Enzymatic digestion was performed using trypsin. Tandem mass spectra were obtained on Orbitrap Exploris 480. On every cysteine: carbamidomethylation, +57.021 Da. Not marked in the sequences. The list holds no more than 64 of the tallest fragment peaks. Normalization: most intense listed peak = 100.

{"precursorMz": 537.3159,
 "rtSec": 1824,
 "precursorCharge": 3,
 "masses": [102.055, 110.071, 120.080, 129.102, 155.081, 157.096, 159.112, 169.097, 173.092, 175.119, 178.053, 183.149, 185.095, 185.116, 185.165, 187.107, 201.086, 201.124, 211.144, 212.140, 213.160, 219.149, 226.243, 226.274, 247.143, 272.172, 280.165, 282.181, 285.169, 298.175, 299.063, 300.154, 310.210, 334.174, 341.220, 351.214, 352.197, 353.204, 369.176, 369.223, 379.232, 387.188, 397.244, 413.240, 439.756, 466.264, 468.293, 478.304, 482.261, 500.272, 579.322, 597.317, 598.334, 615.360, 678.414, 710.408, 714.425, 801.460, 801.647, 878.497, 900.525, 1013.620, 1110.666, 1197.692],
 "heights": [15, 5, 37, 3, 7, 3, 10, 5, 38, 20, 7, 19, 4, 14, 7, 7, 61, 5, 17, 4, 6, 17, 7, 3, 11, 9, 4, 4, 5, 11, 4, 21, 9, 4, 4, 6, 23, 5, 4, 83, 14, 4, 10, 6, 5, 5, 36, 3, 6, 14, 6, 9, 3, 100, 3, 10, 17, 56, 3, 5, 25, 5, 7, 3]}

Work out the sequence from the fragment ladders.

The precursor at m/z 537.3159, charge 3+, has a neutral mass of 1608.926 Da.

y series, C-terminal end first, starting from the mass of water plus a proton (19.018):
y1 175.119: +156.101 = R
y2 272.172: +97.053 = P
y3 369.223: +97.051 = P
y4 468.293: +99.070 = V
y5 615.360: +147.067 = F
y6 714.425: +99.065 = V
y7 801.460: +87.035 = S
y8 900.525: +99.065 = V
y9 1013.620: +113.095 = L/I
y10 1110.666: +97.046 = P
y11 1197.692: +87.026 = S
Subtracting the last y ion from MH+: 412.24 = a gap that this step does not resolve

With a proton (1.007) as the starting point, the b ladder from the N-terminus reads:
b2 201.086: +200.079 = a gap that may be A + E (this step gives no order)
b3 300.154: +99.068 = V
b4 413.240: +113.086 = L/I
b5 500.272: +87.032 = S
b6 597.317: +97.045 = P
b7 710.408: +113.091 = L/I

Partial sequence: [200.079]VLSPLVSVFVPPR. Each L may be isoleucine.

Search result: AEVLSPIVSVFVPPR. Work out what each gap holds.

AE weighs 200.080, for the gap of 200.079.
Total: 1608.924 Da calculated, 1608.926 Da from the precursor.

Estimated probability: 99%
Ions assigned:
| m/z | ion |
|---|---|
| 102.055 | immonium E |
| 120.080 | immonium F |
| 159.112 | VS-CO internal |
| 169.097 | VS-H2O internal |
| 173.092 | a2 |
| 175.119 | y1 |
| 183.149 | PI-CO internal |
| 185.116 | y3 2+ |
| 185.165 | VL-CO internal |
| 187.107 | VS internal |
| 201.086 | b2 |
| 201.124 | LS internal |
| 211.144 | PI internal |
| 213.160 | VL internal |
| 219.149 | VF-CO internal |
| 247.143 | VF internal |
| 272.172 | y2 |
| 280.165 | LSP-H2O internal |
| 298.175 | LSP internal |
| 300.154 | b3 |
| 310.210 | PIV internal |
| 334.174 | SVF internal |
| 351.214 | y3-H2O |
| 352.197 | y3-NH3 |
| 369.223 | y3 |
| 397.244 | VLSP internal |
| 413.240 | b4 |
| 468.293 | y4 |
| 482.261 | b5-H2O |
| 500.272 | b5 |
| 579.322 | b6-H2O |
| 597.317 | b6 |
| 598.334 | y5-NH3 |
| 615.360 | y5 |
| 710.408 | b7 |
| 714.425 | y6 |
| 801.460 | y7 |
| 878.497 | b9-H2O |
| 900.525 | y8 |
| 1013.620 | y9 |
| 1110.666 | y10 |
| 1197.692 | y11 |